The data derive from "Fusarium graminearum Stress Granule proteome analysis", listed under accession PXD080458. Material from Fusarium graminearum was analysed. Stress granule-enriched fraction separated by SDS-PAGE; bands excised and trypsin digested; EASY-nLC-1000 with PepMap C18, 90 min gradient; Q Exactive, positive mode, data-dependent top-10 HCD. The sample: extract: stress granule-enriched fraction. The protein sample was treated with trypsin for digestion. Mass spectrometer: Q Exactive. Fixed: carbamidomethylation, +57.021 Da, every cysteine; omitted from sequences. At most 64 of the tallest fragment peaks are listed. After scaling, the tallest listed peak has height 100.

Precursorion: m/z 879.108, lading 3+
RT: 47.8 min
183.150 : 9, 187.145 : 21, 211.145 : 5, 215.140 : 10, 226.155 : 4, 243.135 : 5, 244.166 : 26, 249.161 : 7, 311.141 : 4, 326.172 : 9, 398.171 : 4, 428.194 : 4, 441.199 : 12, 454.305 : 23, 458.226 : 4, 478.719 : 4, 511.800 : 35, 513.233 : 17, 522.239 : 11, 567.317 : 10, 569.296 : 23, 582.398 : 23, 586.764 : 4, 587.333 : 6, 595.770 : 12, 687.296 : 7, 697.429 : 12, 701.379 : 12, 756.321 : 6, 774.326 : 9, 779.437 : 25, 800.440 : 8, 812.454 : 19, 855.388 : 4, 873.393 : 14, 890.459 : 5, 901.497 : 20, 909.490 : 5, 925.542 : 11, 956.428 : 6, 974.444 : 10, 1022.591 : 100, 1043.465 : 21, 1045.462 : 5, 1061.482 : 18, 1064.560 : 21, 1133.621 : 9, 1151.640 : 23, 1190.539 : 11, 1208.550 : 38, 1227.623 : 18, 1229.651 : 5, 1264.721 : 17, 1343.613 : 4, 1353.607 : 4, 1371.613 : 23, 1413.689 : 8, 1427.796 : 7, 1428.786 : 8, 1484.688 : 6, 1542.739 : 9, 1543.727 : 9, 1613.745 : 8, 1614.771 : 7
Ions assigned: y2 +PK (244.17) | y4 +PL (454.31) | y5 +K (582.40) | y6 +D (697.43) | y7 +D (812.45) | y8 +L (925.54) | y9 +P (1022.59) | y9++ (511.80) | y10 +E (1151.64) | y11 +L (1264.72) | y12 +Y (1427.80) | b4 (458.23) | b6 +ND (687.30) | b7 +S (774.33) | b8 +V (873.39) | b9 +T (974.44) | b10 +S (1061.48) | b11 +F (1208.55) | b12 +Y (1371.61) | b13 +L (1484.69) | b14 +E (1613.75) | y2-H2O (226.16) | y10-H2O (1133.62) | y10-H2O++ (567.32) | b4-NH3 (441.20) | b7-H2O (756.32) | b8-H2O (855.39) | b8-H2O++ (428.19) | b9-H2O (956.43) | b9-H2O++ (478.72) | b10-H2O (1043.47) | b10-H2O++ (522.24) | b11-H2O (1190.54) | b11-H2O++ (595.77) | b12-H2O (1353.61) | a12 (1343.61) | internal PL-CO (183.15) | internal PL (211.15) | internal LE-CO (215.14) | internal LE (243.14) | internal FY (311.14) | internal PLD (326.17) | internal SFY (398.17) | internal PLDDK (569.30)
Call: KEAENDSVTSFYLEPLDDKPLPK
Estimated confidence: almost certain, 99%
Close rivals: none
Calculated mass: 2634.3065 Da
Share of listed intensity explained: 74%
Bonds covered: 16 of 22
Taxon: Gibberella zeae
Measured neutral mass: 2634.302 Da
Order not fixed by the main ion series: K1-E4, N5-D6, P20-L21, P22-K23